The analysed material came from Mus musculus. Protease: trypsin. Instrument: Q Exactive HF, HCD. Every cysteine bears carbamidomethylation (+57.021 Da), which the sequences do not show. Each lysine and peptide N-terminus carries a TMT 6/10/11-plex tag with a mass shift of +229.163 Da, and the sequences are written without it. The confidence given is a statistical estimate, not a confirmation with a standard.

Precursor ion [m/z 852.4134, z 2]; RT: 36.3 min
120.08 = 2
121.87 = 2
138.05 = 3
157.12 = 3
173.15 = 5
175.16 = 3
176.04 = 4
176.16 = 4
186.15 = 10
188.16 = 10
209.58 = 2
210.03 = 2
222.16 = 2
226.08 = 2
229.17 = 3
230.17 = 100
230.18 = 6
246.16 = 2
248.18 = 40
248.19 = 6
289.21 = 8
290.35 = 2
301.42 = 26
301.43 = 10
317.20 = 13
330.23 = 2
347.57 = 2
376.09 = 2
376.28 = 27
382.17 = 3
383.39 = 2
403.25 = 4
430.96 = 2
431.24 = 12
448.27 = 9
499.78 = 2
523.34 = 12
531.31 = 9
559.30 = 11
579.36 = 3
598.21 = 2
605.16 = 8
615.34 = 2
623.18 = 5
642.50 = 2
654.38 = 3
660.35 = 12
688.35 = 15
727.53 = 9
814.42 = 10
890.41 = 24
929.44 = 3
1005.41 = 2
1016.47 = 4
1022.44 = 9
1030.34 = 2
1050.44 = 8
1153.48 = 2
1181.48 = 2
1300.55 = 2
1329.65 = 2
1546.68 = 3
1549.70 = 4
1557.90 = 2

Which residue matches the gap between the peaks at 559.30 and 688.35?
The gap amounts to 129.05; the matching residue is glutamate (E) at residue mass 129.04.

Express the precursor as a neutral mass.
It is 1702.812 Da, since (m/z − 1.00728) × 2 gives that value.

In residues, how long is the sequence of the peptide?
Residue count: 10.

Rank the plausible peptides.
SNQESDCMFK
Confidence: very strong, 99%

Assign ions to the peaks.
{"y1": 376.28, "y2": 523.34, "y3": 654.38, "y4": 814.42, "y5": 929.44, "y6": 1016.47, "b1": 317.20, "b2": 431.24, "b3": 559.30, "b4": 688.35, "b6": 890.41, "b7": 1050.44, "b8": 1181.48, "a1": 289.21, "a2": 403.25, "a3": 531.31, "a4": 660.35, "a7": 1022.44, "a8": 1153.48, "imm(F)": 120.08, "whole tag": 230.17}

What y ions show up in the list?
y1, y2, y3, y4, y5 and y6.